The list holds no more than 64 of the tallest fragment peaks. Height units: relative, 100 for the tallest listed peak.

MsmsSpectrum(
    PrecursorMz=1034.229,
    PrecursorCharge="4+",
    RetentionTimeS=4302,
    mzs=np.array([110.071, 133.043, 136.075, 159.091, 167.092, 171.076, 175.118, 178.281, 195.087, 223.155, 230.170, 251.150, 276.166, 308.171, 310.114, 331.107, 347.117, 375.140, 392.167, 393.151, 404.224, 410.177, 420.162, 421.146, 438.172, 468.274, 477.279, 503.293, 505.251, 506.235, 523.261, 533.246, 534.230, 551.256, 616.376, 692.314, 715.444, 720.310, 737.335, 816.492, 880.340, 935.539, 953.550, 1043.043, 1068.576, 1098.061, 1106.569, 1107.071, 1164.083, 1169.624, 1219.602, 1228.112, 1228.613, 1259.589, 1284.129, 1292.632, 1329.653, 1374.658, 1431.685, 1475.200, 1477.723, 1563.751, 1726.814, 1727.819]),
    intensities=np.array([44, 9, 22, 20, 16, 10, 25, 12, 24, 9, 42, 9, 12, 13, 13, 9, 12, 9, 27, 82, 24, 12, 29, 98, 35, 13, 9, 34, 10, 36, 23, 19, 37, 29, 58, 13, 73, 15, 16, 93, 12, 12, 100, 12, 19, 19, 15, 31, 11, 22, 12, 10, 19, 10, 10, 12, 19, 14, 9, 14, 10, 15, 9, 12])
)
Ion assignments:
m/z 175.118: y1
m/z 276.166: y2
m/z 404.224: y3
m/z 503.293: y4
m/z 616.376: y5
m/z 715.444: y6
m/z 816.492: y7
m/z 953.550: y8
m/z 477.279: y8 2+
m/z 1068.576: y9
m/z 1169.624: y10
m/z 1329.653: y11
m/z 1563.751: y13
m/z 1726.814: y14
m/z 1106.569: y16 2+
m/z 1164.083: y17 2+
m/z 1228.112: y18 2+
m/z 1292.632: y19 2+
m/z 438.172: b4
m/z 551.256: b5
m/z 737.335: b6
m/z 935.539: y8-H2O
m/z 468.274: y8-H2O 2+
m/z 1098.061: y16-NH3 2+
m/z 1219.602: y18-NH3 2+
m/z 1284.129: y19-NH3 2+
m/z 420.162: b4-H2O
m/z 421.146: b4-NH3
m/z 533.246: b5-H2O
m/z 534.230: b5-NH3
m/z 720.310: b6-NH3
m/z 880.340: b7-NH3
m/z 410.177: a4
m/z 523.261: a5
m/z 167.092: GH-CO internal
m/z 195.087: GH internal
m/z 223.155: HL-CO internal
m/z 251.150: HL internal
m/z 308.171: GHL internal
m/z 310.114: DGH internal
m/z 347.117: WC[Carbamidomethyl] internal
m/z 110.071: Imm-H
m/z 133.043: Imm-C(cam)
m/z 136.075: Imm-Y
m/z 159.091: Imm-W
m/z 230.170: tag ion
m/z 1107.071: y16 2+ isotope
m/z 1228.613: y18 2+ isotope
m/z 1727.819: y14 isotope
Best candidate: QDGHLWC[Carbamidomethyl]STTSNYEQDQK[TMT6plex]YSFC[Carbamidomethyl]TDHTVLVQTR
Probability correct: 0.99
Mods: carbamidomethylation on C7, a TMT 6/10/11-plex tag on K18 and carbamidomethylation on C22 | Theoretical neutral mass: 4132.8846 Da | Explained intensity: 82% | Backbone bonds with an ion: 20 of 31 | Observed mass: 4132.887 Da | Order not fixed by the main ion series: Q1-H4, C7-Y13, Q17-K18, S20-F21

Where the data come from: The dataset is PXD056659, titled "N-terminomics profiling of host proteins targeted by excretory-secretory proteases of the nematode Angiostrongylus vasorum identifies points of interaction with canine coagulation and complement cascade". Species in the dataset: Canis lupus familiaris and Angiostrongylus vasorum. Recorded for this sample: material: serum; health: healthy; tmt channels: Angiostrongylus vasorum ESP-treated and PBS control, 5 dogs each; extract: post-polymer N-terminal peptides (TAILS). Peptides were produced with trypsin as the protease. Fragmentation: HCD; instrument: Orbitrap Fusion Lumos.